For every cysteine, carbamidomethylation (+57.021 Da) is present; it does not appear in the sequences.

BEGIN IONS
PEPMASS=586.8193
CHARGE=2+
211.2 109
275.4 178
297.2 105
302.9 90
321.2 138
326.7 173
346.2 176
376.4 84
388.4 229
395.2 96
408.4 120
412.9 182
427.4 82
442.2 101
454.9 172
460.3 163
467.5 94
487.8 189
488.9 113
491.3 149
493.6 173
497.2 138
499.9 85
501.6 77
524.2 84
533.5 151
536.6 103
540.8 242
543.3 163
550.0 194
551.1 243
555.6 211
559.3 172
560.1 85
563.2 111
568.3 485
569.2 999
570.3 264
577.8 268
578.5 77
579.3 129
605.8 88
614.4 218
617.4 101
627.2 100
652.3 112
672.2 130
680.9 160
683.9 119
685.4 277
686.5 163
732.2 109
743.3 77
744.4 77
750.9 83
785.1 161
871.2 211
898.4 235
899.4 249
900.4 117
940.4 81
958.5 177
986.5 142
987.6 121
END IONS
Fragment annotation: 388.4 is y4, 501.6 is y5 +L, 614.4 is y6 +L, 685.4 is y7 +A, 986.5 is y9 +DW, 559.3 is b5, 672.2 is b6 +L, 898.4 is b8 +LI, 577.8 is prec-H2O++, 686.5 is y7 M+1
Peptide matches: {"DADWALLIGAK": "99%"}
Modifications: none
Precursor error: +0.3 ppm
Intensity explained: 18%
From protein: malate dehydrogenase (NADP(+)) (KP509_19G013200, A0A8T2SM15)
Taxon: Ceratopteris richardii
Observed mass: 1171.624 Da
Order not fixed by the main ion series: D1-A2, D3-W4, G9-K11

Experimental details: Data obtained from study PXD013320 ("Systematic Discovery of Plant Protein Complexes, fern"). This one is from Ceratopteris richardii. Conditions of this sample: run type: fraction series; material: frond extract; extract: native extract, size exclusion chromatography. The enzyme used for digestion was trypsin. These spectra were measured on Orbitrap Fusion. Expect fragment mass errors of up to 0.5 m/z.